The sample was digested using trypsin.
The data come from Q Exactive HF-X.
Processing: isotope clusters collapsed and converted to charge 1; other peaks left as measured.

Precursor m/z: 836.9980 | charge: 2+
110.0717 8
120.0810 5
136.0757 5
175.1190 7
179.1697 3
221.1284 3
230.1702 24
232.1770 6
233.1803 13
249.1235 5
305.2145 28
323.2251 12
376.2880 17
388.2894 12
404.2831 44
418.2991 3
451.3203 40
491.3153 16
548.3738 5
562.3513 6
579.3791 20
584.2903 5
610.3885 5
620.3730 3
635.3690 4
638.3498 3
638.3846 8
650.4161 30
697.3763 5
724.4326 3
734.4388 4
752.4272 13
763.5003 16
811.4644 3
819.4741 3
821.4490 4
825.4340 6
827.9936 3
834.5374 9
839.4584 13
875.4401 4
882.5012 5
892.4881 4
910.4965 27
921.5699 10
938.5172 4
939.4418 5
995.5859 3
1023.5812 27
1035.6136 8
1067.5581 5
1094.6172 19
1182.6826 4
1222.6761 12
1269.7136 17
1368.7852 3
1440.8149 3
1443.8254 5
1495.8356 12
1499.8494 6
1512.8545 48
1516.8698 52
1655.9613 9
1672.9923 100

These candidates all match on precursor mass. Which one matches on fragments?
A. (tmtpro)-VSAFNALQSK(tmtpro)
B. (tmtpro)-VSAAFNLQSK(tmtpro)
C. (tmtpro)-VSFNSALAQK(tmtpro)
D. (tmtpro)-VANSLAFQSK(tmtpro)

C, namely (tmtpro)-VSFNSALAQK(tmtpro). b and y ions matched to peaks: 8 for A, 8 for B, 18 for C and 5 for D.

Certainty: confident, 99%
Fragment annotation: y1 (451.3203); y2 (579.3791); y3 (650.4161); y4 (763.5003); y5 (834.5374); y6 (921.5699); y7 (1035.6136); y8 (1182.6826); y9 (1269.7136); b1 (404.2831); b2 (491.3153); b3 (638.3846); b4 (752.4272); b5 (839.4584); b6 (910.4965); b7 (1023.5812); b8 (1094.6172); b9 (1222.6761); y2-NH3 (562.3513); b3-H2O (620.3730); b5-H2O (821.4490); b6-H2O (892.4881); a1 (376.2880); a3 (610.3885); a4 (724.4326); a5 (811.4644); a6 (882.5012); a7 (995.5859); p-H2O++ (827.9936); p (1672.9923); imm. F (120.0810); tag ion (305.2145)